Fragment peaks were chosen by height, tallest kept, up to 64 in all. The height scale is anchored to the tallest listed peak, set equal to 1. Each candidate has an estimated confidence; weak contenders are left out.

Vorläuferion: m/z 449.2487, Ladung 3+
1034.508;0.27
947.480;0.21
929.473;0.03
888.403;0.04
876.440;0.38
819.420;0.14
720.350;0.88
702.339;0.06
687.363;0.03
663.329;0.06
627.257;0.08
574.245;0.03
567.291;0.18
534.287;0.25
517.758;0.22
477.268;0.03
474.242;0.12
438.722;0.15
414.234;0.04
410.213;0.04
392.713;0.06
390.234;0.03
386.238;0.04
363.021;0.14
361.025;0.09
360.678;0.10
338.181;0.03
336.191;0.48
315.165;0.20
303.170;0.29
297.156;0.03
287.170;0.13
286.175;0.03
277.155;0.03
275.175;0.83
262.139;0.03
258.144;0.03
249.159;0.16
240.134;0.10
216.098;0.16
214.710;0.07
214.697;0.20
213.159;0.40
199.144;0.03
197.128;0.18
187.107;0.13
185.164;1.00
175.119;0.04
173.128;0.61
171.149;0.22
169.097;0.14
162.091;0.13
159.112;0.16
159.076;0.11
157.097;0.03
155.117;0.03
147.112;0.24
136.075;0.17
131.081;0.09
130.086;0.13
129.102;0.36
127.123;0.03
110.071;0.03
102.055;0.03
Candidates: {"IVVSAGVGEGSKDK": "99%"}
Mods: none
Elemental formula: C57H100N16O21
Intensity explained: 60%
Cleavages seen: 12 of 13
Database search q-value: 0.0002
Source protein: Large ribosomal subunit protein uL5 (rplE, B9L6M1)
Order not shown by the fragments: I1-V2
Fragment ions:
| m/z | ion |
|---|---|
| 147.112 | y1 |
| 262.139 | y2 |
| 390.234 | y3 |
| 477.268 | y4 |
| 534.287 | y5 |
| 663.329 | y6 |
| 720.350 | y7 |
| 360.678 | y7^2+ |
| 819.420 | y8 |
| 410.213 | y8^2+ |
| 876.440 | y9 |
| 438.722 | y9^2+ |
| 947.480 | y10 |
| 474.242 | y10^2+ |
| 1034.508 | y11 |
| 517.758 | y11^2+ |
| 567.291 | y12^2+ |
| 213.159 | b2 |
| 129.102 | y1-H2O |
| 130.086 | y1-NH3 |
| 187.107 | y3-NH3^2+ |
| 702.339 | y7-H2O |
| 929.473 | y10-H2O |
| 185.164 | a2 |
| 131.081 | internal-SA-CO |
| 157.097 | internal-GV |
| 159.076 | internal-SA |
| 171.149 | internal-VV-CO |
| 199.144 | internal-VV |
| 216.098 | internal-SAG |
| 240.134 | internal-VSA-H2O |
| 258.144 | internal-VSA |
| 286.175 | internal-VVS |
| 315.165 | internal-VSAG |
| 102.055 | Imm-E |

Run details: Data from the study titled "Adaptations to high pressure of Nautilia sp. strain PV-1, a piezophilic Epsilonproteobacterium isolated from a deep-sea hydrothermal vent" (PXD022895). The analysed material came from Nautilia sp. PV-1. The study examines how hydrostatic pressure affects protein expression in a piezophilic, thermophilic, chemolithoautotrophic deep-sea vent bacterium. Cells were grown in a high-pressure continuous culture at high pressure (20 MPa) and low pressure, and in low-pressure batch culture, and compared by label-free spectral-counting proteomics with two biological and two technical replicates. Experimental condition: strain: PV-1; material: cells; genome: NZ_CP026530. Digestion of the proteins employed trypsin. Spectrometer: Q Exactive HF.